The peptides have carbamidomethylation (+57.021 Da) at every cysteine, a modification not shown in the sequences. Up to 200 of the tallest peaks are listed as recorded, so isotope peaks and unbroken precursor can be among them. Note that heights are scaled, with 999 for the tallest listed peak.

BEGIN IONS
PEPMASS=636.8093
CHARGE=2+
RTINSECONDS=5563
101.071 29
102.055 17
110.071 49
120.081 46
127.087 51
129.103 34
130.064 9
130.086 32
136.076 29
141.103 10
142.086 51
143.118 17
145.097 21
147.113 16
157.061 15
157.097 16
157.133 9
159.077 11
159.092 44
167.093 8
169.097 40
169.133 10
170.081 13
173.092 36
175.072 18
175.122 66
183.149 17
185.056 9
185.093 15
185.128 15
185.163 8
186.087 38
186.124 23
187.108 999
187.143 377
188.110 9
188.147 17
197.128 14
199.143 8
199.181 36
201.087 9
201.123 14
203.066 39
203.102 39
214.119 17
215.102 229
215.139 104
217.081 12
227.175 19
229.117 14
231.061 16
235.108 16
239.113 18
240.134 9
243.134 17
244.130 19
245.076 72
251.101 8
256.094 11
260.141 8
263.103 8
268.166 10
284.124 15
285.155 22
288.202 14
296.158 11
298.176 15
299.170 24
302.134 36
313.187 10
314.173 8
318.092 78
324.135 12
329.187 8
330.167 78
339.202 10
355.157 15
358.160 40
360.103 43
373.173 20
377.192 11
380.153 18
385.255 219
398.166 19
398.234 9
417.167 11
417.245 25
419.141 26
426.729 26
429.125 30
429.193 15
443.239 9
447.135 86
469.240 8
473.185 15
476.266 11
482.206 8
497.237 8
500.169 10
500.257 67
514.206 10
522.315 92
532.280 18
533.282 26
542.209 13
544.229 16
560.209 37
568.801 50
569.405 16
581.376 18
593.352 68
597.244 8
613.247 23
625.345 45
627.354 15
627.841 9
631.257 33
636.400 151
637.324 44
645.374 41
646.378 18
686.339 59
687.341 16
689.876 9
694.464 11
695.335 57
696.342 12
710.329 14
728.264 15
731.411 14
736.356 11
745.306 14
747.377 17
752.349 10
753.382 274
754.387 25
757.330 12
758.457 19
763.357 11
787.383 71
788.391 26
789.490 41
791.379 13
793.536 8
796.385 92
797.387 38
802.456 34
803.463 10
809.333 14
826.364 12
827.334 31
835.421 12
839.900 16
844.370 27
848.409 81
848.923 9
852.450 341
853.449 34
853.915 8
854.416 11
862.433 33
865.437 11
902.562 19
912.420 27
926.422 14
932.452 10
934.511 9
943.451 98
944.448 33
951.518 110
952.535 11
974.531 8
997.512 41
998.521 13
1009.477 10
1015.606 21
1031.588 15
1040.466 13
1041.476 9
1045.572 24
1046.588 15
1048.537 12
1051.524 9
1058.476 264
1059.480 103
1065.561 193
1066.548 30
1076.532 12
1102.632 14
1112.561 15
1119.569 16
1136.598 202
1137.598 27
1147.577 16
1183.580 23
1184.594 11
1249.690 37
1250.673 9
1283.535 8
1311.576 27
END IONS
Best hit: TLDFTYDIER (confidence 99%)
Modifications: none
Elemental formula: C57H85N13O20
Calculated monoisotopic mass: 1271.6034 Da
Mass error: +0.5 ppm
Matched intensity: 19%
Bond coverage: 7 of 9
Precursor neutral mass: 1271.604 Da
Residues the ladder does not order: T1-L2, I8-E9
Ions assigned:
imm. E: 102.06
imm. F: 120.08
imm. Y: 136.08
y_1: 175.12
a_2: 187.14
a_2 isotope: 188.15
b_2-18: 197.13
b_2: 215.14
b_3: 330.17
y_3: 417.25
y_4: 532.28
y_5: 695.34
y_5 isotope: 696.34
y_6: 796.39
y_6 isotope: 797.39
y_7-17: 926.42
y_7: 943.45
y_7 isotope: 944.45
y_8-18: 1040.47
y_8-18 isotope: 1041.48
y_8: 1058.48
y_8 isotope: 1059.48
Probably co-isolated: DVSDDELANVVCAHPLR, charge 3, m/z 637.31; its peaks: b_2 215.10, y_2 288.20, b_3 302.13, y_3 385.26, y_4 522.32, y_5 593.35, y_6 753.38, y_7 852.45, y_8 951.52, y_9 1065.56, y_10 1136.60, y_11 1249.69

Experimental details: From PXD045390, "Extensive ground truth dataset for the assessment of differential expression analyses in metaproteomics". Digestion protease: trypsin. Spectra were acquired by HCD fragmentation; the instrument was Orbitrap Exploris 480.